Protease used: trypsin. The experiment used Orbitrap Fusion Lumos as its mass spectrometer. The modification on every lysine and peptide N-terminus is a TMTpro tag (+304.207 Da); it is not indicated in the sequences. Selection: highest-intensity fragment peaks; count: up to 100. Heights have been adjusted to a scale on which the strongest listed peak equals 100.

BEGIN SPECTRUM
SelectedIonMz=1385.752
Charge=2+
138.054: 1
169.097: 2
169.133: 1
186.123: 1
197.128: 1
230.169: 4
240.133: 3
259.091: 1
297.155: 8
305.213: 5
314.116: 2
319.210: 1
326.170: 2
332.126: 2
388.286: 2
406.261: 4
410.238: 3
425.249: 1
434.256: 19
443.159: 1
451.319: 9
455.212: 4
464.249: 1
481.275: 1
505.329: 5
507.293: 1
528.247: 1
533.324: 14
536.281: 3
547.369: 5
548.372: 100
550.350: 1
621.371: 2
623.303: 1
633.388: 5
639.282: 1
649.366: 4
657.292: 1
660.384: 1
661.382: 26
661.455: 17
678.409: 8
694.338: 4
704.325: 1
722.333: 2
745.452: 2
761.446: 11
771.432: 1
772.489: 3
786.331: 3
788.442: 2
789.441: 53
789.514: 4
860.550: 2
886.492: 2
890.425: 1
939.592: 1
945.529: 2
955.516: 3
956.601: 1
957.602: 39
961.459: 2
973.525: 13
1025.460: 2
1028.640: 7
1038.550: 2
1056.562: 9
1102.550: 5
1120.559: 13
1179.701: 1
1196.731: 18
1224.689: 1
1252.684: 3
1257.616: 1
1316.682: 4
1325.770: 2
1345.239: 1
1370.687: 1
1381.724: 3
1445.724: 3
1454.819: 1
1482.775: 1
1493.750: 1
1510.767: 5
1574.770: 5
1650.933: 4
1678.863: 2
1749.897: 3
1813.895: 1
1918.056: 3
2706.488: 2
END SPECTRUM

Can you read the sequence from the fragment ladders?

The precursor at m/z 1385.752 with charge 2+ has a neutral mass of 2769.489 Da.

y ions read from the C-terminal end; the starting point is water plus a proton (19.018):
y1 451.319: +432.301 = K(+304.21)
y2 548.372: +97.053 = P
y3 661.455: +113.083 = L/I
y4 789.514: +128.059 = Q
y5 860.550: +71.036 = A
y6 957.602: +97.052 = P
y7 1028.640: +71.038 = A
y9 1196.731: +168.091 = tentatively A + P, order unknown
y10 1325.770: +129.039 = E
y11 1454.819: +129.049 = E
y13 1650.933: +196.114 = tentatively P + V, order unknown
Difference between MH+ and the last y ion: 1119.56 = an unassigned stretch

b-ion ladder, read starting at the N-terminus, from a single proton (1.007):
b1 434.256: +433.249 = E with the terminal +304.21
b2 533.324: +99.068 = V
b3 661.382: +128.058 = Q
b4 789.441: +128.059 = Q
b5 886.492: +97.051 = P
b6 973.525: +87.033 = S
b7 1120.559: +147.034 = M(+15.99)
b9 1316.682: +196.123 = tentatively P + V, order unknown
b10 1445.724: +129.042 = E
b11 1574.770: +129.046 = E
b? 1813.895: +239.125 = an unassigned stretch

That gives EVQQPSM(ox)(196.123 Da)EE(168.091 Da)APAQLPK; these steps do not settle the rest. Each L may be isoleucine.

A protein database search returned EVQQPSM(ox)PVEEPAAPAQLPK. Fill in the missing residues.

PV weighs 196.121, for the gap of 196.123.
PA weighs 168.090, for the gap of 168.091.
Peptide mass: 2769.487 Da (calculated).

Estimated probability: 99%
Ion assignments: 548.372 y2; 789.441 b4; 957.602 y6; 661.382 b3; 434.256 b1; 1196.731 y9; 661.455 y3; 533.324 b2; 1120.559 b7; 973.525 b6; 761.446 a4; 1056.562 b7-CH4SO; 451.319 y1; 297.155 PAQ internal; 1028.640 y7; 1510.767 b11-CH4SO; 1102.550 b7-H2O; 305.213 cleaved tag; 1574.770 b11; 633.388 a3; 505.329 a2; 455.212 PVEE internal; 789.514 y4; 406.261 a1; 1650.933 y13; 1316.682 b9; 1381.724 b10-CH4SO; 772.489 y4-NH3; 410.238 PAQL internal; 1252.684 b9-CH4SO; 955.516 b6-H2O; 1445.724 b10; 1749.897 b14-CH4SO; 1918.056 y16-CH4SO; 240.133 PAA internal; 536.281 PAAPAQ internal; 332.126 PSM(ox) internal; 945.529 a6; 886.492 b5; 169.097 PA internal; 314.116 PSM(ox)-H2O internal; 326.170 PVE internal; 1678.863 b13-CH4SO; 1325.770 y10; 860.550 y5; 657.292 PSM(ox)PVE internal; 771.432 b4-H2O; 528.247 PSM(ox)PV internal; 1454.819 y11; 1179.701 y9-NH3; 169.133 PV-CO internal; 1813.895 b14; 507.293 PAQLP internal; 197.128 PV internal; 623.303 PVEEPA internal; 259.091 EE internal